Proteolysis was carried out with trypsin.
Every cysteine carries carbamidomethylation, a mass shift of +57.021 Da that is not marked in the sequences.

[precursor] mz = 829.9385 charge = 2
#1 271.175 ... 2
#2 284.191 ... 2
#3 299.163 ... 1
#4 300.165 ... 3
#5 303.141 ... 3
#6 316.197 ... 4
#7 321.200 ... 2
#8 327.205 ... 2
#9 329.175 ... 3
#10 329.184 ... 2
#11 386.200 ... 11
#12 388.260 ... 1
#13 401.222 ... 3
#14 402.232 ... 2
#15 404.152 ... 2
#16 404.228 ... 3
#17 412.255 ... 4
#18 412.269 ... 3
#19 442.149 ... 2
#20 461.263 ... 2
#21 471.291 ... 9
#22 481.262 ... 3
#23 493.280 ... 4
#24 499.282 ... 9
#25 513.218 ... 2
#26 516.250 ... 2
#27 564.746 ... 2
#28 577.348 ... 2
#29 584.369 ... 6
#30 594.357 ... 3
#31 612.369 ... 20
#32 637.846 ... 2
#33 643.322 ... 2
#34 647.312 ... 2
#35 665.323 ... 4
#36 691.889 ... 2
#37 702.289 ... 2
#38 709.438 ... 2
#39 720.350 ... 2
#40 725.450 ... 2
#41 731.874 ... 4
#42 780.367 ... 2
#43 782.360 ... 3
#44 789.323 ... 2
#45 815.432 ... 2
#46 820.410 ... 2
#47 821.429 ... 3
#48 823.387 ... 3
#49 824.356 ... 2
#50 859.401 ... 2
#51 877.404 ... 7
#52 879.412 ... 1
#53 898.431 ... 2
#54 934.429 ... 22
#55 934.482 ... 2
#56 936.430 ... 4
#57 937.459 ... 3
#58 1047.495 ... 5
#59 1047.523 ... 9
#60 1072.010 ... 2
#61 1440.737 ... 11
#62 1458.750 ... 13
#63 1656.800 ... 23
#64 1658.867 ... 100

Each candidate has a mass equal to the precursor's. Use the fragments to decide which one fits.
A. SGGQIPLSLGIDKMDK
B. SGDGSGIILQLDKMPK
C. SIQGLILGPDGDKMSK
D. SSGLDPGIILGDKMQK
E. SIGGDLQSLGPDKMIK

Answer: C
Ion matches (b and y): 0 for A, 0 for B, 12 for C, 0 for D and 1 for E.

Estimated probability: 99%
Matched peaks: 329.184 is b(3) | 386.200 is b(4) | 412.255 is int(IQGL) | 471.291 is a(5) | 493.280 is y(4) | 499.282 is b(5) | 584.369 is a(6) | 594.357 is b(6)-H2O | 612.369 is b(6) | 647.312 is y(6)-H2O | 665.323 is y(6) | 725.450 is b(7) | 780.367 is y(7) | 821.429 is precursor-NH3 2+ | 859.401 is y(8)-H2O | 877.404 is y(8) | 934.429 is y(9) | 1047.523 is y(10) | 1440.737 is y(14)-H2O | 1458.750 is y(14) | 1658.867 is precursor